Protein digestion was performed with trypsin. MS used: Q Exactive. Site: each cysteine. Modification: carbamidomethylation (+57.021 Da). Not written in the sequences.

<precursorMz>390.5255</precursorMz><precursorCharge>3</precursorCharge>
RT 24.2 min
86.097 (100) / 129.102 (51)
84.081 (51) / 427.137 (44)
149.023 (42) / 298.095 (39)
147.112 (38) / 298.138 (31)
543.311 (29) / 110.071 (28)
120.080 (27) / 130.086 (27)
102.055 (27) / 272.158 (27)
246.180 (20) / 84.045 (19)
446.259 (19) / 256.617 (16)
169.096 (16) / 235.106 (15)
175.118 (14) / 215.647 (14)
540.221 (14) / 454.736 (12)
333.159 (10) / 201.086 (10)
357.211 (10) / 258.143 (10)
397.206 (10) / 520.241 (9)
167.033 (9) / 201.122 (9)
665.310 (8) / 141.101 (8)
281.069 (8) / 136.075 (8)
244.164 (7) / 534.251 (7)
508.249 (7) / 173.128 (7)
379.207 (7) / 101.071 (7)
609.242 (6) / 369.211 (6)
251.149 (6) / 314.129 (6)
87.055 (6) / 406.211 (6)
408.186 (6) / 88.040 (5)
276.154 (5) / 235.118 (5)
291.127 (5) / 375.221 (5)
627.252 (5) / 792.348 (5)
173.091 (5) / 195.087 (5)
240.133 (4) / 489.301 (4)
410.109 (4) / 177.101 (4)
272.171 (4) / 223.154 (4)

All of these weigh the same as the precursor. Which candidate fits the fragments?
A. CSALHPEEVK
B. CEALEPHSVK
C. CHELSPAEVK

Option C: CHELSPAEVK. The counts of b and y ions that match are 3 for A, 2 for B and 11 for C.

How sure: 99%
Peaks accounted for: 84.045 (Imm-E-18), 84.081 (Imm-K-17), 86.097 (Imm-L/I), 102.055 (Imm-E), 110.071 (Imm-H), 129.102 (y1-18), 130.086 (y1-17), 141.101 (int(PA-28)), 147.112 (y1), 169.096 (int(PA)), 173.091 (int(AE-28)), 173.128 (int(LS-28)), 201.086 (int(AE)), 201.122 (int(LS)), 246.180 (y2), 272.158 (y5^2), 298.095 (b2), 298.138 (int(PAE)), 314.129 (b5^2), 357.211 (y3-18), 369.211 (int(LSPA)), 375.221 (y3), 397.206 (int(PAEV)), 427.137 (b3), 446.259 (y4), 540.221 (b4), 543.311 (y5), 609.242 (b5-18), 627.252 (b5)